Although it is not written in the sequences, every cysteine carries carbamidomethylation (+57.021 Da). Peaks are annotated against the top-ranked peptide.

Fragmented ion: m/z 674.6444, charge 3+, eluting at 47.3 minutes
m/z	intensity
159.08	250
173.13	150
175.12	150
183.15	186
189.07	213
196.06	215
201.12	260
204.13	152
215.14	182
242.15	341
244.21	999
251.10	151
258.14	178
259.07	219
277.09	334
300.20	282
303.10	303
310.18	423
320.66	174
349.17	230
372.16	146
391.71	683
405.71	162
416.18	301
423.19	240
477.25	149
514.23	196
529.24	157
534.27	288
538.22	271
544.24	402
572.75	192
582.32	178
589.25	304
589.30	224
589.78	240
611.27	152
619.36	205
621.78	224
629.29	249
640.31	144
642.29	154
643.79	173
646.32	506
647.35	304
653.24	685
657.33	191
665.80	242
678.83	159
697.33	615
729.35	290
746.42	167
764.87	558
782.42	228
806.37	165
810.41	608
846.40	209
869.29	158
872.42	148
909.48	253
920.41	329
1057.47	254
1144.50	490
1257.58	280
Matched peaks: 175.12 = y1 +R, 806.37 = y7, 920.41 = y8 +N, 1057.47 = y9 +H, 529.24 = y9++, 1144.50 = y10 +S, 572.75 = y10++, 1257.58 = y11 +I, 629.29 = y11++, 678.83 = y12++ +V, 729.35 = y13++ +T, 764.87 = y14++ +A, 846.40 = y15++ +Y, 159.08 = b2 +AS
Interpretation: ASGN[+0.9840]YATVISHNADNETTR
Estimated confidence: 95%
Runners-up: none found
Formula: C82H128N26O34 | Calculated mass: 2020.9086 Da | Precursor error: +1.4 ppm | Matched intensity: 21% | Backbone bonds with an ion: 11 of 18 | From protein: Large ribosomal subunit protein uL2 (RPL8, O15574) | Taxon: Entamoeba histolytica | Order taken from the database: A1-S2, G3-N4, A13-T18

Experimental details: Organism(s): Entamoeba histolytica HM-1:IMSS. The proteins underwent trypsin digestion. MS instrument: Orbitrap Fusion Lumos.